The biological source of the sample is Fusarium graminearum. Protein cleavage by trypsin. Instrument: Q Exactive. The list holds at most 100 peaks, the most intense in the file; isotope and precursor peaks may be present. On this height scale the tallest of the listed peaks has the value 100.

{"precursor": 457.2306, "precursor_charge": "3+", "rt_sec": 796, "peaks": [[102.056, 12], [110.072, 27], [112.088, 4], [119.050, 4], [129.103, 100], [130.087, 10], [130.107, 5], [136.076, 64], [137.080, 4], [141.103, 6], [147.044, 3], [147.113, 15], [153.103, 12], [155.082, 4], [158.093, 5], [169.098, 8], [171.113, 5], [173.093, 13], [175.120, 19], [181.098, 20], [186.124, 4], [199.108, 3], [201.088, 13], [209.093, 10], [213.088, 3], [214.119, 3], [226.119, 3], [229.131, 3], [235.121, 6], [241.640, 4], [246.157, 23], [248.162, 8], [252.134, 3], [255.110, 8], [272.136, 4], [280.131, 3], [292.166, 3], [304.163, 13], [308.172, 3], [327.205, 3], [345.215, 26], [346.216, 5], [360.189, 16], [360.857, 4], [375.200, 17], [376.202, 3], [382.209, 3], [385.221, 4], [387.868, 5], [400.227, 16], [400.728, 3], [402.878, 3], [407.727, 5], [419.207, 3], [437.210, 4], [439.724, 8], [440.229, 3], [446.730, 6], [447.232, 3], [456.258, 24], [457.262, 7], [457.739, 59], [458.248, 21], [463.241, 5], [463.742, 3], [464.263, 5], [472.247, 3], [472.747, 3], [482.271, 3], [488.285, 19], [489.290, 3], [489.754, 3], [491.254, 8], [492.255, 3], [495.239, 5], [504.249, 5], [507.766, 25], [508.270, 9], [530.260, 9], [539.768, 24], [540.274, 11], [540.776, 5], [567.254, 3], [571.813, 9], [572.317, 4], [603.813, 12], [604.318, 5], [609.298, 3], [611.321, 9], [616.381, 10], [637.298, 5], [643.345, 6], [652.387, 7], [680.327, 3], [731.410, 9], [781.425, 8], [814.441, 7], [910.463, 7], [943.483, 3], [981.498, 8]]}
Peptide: YKAEM[Oxidation]DKIEAR - confident, 99%
Error: -0.6 ppm | Intensity explained: 35% | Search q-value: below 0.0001 | Protein match: HMG box domain-containing protein (FUG_LOCUS257677, A0A4E9DUW8) | Stretches of unproven order: none
Interpreted peaks: 136.076 is imm(Y), 507.766 is y9-CH4SO²⁺, 539.768 is y9²⁺, 246.157 is y2, 175.120 is y1, 488.285 is y4, 375.200 is y3, 102.056 is imm(E), 603.813 is y10²⁺, 540.274 is y9²⁺ iso1, 616.381 is y5, 731.410 is y6, 508.270 is y9-CH4SO²⁺ iso1, 571.813 is y10-CH4SO²⁺, 439.724 is y7²⁺, 814.441 is y7-CH4SO, 604.318 is y10²⁺ iso1, 158.093 is y1-NH3, 504.249 is y8²⁺, 540.776 is y9²⁺ iso2, 495.239 is y8-H2O²⁺, 407.727 is y7-CH4SO²⁺, 112.088 is imm(R-NH3), 572.317 is y10-CH4SO²⁺ iso1, 137.080 is imm(Y) iso1, 402.878 is y10³⁺, 489.290 is y4 iso1, 472.247 is y8-CH4SO²⁺, 376.202 is y3 iso1, 292.166 is b2, 472.747 is y8-CH4SO²⁺ iso1, 943.483 is y8-CH4SO, 440.229 is y7²⁺ iso1, 229.131 is y2-NH3